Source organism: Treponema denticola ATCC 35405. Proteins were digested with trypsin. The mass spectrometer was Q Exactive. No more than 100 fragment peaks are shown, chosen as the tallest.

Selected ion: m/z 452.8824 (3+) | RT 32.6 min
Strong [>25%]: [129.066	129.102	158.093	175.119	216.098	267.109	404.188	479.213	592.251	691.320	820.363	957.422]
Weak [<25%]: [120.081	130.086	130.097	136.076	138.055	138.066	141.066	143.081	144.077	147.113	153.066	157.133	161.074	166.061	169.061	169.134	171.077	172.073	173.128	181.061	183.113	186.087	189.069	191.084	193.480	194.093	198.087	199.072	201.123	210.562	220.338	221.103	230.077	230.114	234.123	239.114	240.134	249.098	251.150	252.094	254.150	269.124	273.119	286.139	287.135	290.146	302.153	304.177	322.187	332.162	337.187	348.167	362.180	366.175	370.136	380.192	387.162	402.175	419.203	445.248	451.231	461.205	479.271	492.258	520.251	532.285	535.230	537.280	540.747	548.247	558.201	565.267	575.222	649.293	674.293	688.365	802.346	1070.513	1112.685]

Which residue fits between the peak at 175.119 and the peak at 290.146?
Between the peaks lies a gap of 115.027, matching aspartate (D), for which the residue mass is 115.027.

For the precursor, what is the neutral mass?
Multiplying (m/z − 1.00728) by 3 gives a neutral mass of 1355.625 Da.

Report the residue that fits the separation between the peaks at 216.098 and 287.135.
That is a gap of 71.037, so it matches alanine (A) (residue mass 71.037).

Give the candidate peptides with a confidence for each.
{"TNALHEVGMNDR": "99%"}

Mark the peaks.
y1-NH3: 158.093
int GM-CO: 161.074
y1: 175.119
int NA: 186.087
int GM: 189.069
b2-H2O: 198.087
b2-NH3: 199.072
b2: 216.098
int ND: 230.077
int HE-CO: 239.114
int HE-H2O: 249.098
int LH: 251.150
int HE: 267.109
b3-H2O: 269.124
y2-NH3: 273.119
int EVG: 286.139
b3: 287.135
y2: 290.146
int ALH: 322.187
int HEV-H2O: 348.167
int LHE-H2O: 362.180
int HEV: 366.175
int LHE: 380.192
y3-NH3: 387.162
y7-NH3²⁺: 402.175
y3: 404.188
y11³⁺: 419.203
int ALHE: 451.231
y8²⁺: 479.213
b5-NH3: 520.251
y4: 535.230
b5: 537.280
y5-NH3: 575.222
y5: 592.251
b6-NH3: 649.293
y6-NH3: 674.293
y6: 691.320
y7-H2O: 802.346
y7: 820.363
y8: 957.422
y9: 1070.513